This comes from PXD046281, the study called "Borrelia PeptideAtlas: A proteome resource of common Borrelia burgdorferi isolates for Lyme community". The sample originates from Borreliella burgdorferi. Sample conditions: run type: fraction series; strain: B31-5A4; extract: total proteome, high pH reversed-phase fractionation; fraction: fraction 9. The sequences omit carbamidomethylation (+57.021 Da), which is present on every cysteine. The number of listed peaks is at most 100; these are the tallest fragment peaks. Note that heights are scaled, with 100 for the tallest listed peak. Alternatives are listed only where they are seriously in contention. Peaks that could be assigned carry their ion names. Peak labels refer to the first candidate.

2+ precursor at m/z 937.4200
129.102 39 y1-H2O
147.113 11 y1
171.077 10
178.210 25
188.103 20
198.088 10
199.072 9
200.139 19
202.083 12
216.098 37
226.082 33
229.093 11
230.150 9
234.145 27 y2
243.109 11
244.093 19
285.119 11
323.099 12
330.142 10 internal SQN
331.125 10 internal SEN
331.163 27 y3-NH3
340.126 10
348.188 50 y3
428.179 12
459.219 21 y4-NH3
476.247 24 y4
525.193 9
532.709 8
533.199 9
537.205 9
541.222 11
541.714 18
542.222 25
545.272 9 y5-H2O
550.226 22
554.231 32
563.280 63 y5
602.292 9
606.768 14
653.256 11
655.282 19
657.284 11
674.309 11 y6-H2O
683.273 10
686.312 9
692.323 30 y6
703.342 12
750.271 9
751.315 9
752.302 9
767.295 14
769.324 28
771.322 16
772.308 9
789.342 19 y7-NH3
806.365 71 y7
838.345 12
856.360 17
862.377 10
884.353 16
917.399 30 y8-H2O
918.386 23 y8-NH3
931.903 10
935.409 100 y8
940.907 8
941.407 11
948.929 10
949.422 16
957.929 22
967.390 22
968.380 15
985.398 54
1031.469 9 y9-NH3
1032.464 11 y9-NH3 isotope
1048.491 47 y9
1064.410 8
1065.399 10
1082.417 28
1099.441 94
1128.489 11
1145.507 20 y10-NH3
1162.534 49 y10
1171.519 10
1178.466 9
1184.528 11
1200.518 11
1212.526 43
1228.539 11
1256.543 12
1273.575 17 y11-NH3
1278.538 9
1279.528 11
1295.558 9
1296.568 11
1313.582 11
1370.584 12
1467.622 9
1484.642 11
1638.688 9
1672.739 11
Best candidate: [Acetyl]-PSENNQNLENESQNSK
Reliability: fairly confident
Modified residues: acetylation on the N-terminus | Mass error: +9.0 ppm | Intensity explained: 38% | Backbone bonds with an ion: 10 of 15 | Observed mass: 1872.825 Da